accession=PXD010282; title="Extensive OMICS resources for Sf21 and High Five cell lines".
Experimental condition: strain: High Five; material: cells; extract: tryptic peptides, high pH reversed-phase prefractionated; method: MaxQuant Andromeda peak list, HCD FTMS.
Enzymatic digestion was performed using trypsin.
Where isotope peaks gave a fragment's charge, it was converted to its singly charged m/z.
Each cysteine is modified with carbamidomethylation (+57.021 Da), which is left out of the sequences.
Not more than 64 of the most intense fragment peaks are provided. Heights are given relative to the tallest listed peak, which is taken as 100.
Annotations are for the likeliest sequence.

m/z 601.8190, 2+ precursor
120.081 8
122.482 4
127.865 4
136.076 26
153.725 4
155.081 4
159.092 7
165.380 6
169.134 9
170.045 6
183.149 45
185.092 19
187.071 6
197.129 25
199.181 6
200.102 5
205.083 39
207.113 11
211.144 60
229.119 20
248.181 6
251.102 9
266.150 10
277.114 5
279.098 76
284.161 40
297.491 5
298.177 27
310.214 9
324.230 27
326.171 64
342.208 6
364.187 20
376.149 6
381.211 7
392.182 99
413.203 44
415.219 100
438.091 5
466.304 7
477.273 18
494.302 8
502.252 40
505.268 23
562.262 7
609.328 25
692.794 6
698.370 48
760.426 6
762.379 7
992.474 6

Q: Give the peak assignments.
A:
y4 415.219
b3 392.182
b2 279.098
int(PLD) 326.171
int(LP) 211.144
y7 698.370
int(LP-CO) 183.149
int(SPLD) 413.203
y5 502.252
int(PVS) 284.161
y2 205.083
int(SPL) 298.177
int(ILP) 324.230
immonium Y 136.076
int(PVSPLD) 609.328
int(PV) 197.129
b4 505.268
int(DI) 229.119
a3 364.187
int(SP) 185.092
a4 477.273
int(PVS-H2O) 266.150
int(LPV) 310.214
a2 251.102
int(PV-CO) 169.134
int(PVSPL) 494.302
int(PVSP) 381.211
y2-H2O 187.071

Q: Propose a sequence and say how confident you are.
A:
* YDILPVSPLDA: 99%

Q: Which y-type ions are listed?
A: y2, y4, y5 and y7.